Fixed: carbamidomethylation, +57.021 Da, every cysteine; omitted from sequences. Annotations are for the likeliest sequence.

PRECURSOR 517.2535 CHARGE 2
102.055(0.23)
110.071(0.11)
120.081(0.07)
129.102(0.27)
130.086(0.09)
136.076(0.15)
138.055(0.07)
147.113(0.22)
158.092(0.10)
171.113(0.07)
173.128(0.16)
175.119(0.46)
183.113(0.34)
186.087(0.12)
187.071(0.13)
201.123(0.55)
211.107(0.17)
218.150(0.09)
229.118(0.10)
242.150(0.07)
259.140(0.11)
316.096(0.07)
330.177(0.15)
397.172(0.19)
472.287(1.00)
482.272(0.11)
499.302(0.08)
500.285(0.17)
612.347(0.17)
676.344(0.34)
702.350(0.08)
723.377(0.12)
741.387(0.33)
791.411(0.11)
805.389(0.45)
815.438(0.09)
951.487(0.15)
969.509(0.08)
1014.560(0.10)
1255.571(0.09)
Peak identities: 175.119 [y1], 472.287 [y4], 676.344 [y6], 805.389 [y7], 229.118 [b2], 158.092 [y1-NH3], 612.347 [y6-CH4SO], 741.387 [y7-CH4SO], 211.107 [b2-H2O], 397.172 [b4-H2O], 102.055 [a1], 201.123 [a2], 187.071 [internal EG]
Leading candidate: EVEGM[Oxidation]PSIR (confidence 0.99)
Chemical formula: C42H72N12O16S
Monoisotopic mass: 1032.4910 Da
Backbone bonds with an ion: 4 of 8
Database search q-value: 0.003
Order not shown by the fragments: E1-V2, G4-M5, P6-I8

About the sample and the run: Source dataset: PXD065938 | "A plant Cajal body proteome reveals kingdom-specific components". The biological source of the sample is Nicotiana benthamiana. The study isolates plant Cajal bodies from Nicotiana benthamiana leaves by fluorescence-activated nuclei and particle sorting of coilin-GFP-labelled particles and profiles them by label-free proteomics against nuclear input and negative-control samples. TurboID proximity labelling with Cajal body proteins as baits, against free TurboID, complements the isolated proteome. The deposited runs are search-engine peak list partitions, each pooling spectra from all samples of one experiment. Experimental condition: material: leaf nuclear fractions and isolated Cajal bodies; extract: fluorescence-activated sorted nuclei and particles, crosslink reversed; method: label-free, Orbitrap Exploris 480, top20 HCD; pooled peak list. Proteins were subjected to digestion with trypsin. Fragment peaks have been charge-reduced to 1+ wherever their charge could be determined.